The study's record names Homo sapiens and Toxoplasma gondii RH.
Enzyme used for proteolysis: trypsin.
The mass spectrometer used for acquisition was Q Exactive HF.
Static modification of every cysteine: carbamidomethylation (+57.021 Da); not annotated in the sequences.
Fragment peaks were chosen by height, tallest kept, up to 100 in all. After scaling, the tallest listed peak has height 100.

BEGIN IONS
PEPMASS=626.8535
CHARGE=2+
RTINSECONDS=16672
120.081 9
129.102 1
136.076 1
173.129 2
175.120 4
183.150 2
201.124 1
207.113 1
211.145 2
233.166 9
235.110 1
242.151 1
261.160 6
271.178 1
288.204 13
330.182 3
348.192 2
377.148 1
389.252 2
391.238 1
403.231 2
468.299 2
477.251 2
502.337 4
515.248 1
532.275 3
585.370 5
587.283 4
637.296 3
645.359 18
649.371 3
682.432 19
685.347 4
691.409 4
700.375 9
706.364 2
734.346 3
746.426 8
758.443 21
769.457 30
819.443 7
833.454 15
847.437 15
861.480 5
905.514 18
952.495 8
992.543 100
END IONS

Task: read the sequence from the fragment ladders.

Precursor (2+) at m/z 626.8535: neutral mass 1251.692 Da.

y series, read from the C-terminus, beginning at water plus a proton (19.018):
y1 175.120: +156.102 = R
y2 288.204: +113.084 = L/I
y3 403.231: +115.027 = D
y4 532.275: +129.044 = E
y5 645.359: +113.084 = L/I
y6 758.443: +113.084 = L/I
y7 905.514: +147.071 = F
y8 992.543: +87.029 = S
Subtract the last y ion from the whole peptide (MH+): 260.16 = a gap (could be F + L/I, in either order)

b series read N-terminus first; origin at a proton (1.007):
b2 261.160: +260.153 = a gap (could be F + L/I, in either order)
b3 348.192: +87.032 = S

Putting the steps together: [260.153]SFLLEDLR. This is not a full sequence. Leu and Ile weigh the same, so both are written L.

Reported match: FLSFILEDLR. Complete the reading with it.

260.153 = FL (calculated 260.152)
The peptide's calculated mass is 1251.686 Da.

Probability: 99%
Ions assigned: 120.08 (immonium F) | 173.13 (int LS-28) | 175.12 (y1) | 201.12 (int LS) | 207.11 (int SF-28) | 233.17 (a2) | 235.11 (int SF) | 261.16 (b2) | 271.18 (y2-17) | 288.20 (y2) | 330.18 (b3-18) | 348.19 (b3) | 403.23 (y3) | 477.25 (b4-18) | 515.25 (y4-17) | 532.28 (y4) | 645.36 (y5) | 758.44 (y6) | 905.51 (y7) | 992.54 (y8)
Likely co-fragmented peptide: LPIFGGDFPVSPM(ox)LTLR/3 at m/z 626.01, with 211.15 (b2) | 389.25 (y3) | 502.34 (y4) | 649.37 (y5) | 746.43 (y6) | 833.45 (y7) | 847.44 (b8)